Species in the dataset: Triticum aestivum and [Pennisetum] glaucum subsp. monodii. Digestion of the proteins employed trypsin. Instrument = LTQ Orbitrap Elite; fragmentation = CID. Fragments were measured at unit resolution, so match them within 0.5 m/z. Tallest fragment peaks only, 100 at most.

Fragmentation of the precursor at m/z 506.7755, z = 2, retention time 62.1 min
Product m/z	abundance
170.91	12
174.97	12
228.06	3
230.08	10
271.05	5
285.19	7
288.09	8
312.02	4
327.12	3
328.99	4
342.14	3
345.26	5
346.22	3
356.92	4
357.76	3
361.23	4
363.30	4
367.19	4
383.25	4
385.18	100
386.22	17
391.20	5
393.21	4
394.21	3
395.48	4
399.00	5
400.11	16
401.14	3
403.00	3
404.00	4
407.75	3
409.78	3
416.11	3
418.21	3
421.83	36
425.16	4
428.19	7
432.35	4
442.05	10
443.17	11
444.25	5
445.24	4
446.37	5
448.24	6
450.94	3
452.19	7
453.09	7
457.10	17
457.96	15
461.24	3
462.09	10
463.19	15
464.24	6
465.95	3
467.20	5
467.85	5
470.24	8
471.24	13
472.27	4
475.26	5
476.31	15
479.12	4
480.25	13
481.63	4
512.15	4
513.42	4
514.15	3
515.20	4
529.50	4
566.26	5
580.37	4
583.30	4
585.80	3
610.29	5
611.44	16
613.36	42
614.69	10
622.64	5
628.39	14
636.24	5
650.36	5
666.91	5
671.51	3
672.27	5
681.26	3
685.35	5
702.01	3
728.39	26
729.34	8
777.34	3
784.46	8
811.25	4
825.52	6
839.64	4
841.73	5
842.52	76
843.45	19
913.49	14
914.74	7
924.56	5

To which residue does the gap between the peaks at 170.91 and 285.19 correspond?
They sit 114.28 apart, and that matches asparagine (N) (residue mass 114.04).

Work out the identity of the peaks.
174.97: y1 +R, 288.09: y2 +I, 385.18: y3 +P, 613.36: y5 +DL, 728.39: y6 +D, 842.52: y7 +N, 421.83: y7^2, 913.49: y8 +A, 457.10: y8^2, 170.91: b2 +VA, 285.19: b3 +N, 400.11: b4 +D, 515.20: b5 +D, 628.39: b6 +L, 610.29: b6-H2O, 386.22: y3 13C, 401.14: b4 13C, 729.34: y6 13C, 843.45: y7 13C

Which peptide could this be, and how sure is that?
{"VANDDLPIR": "99%"}

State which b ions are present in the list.
b2, b3, b4, b5 and b6.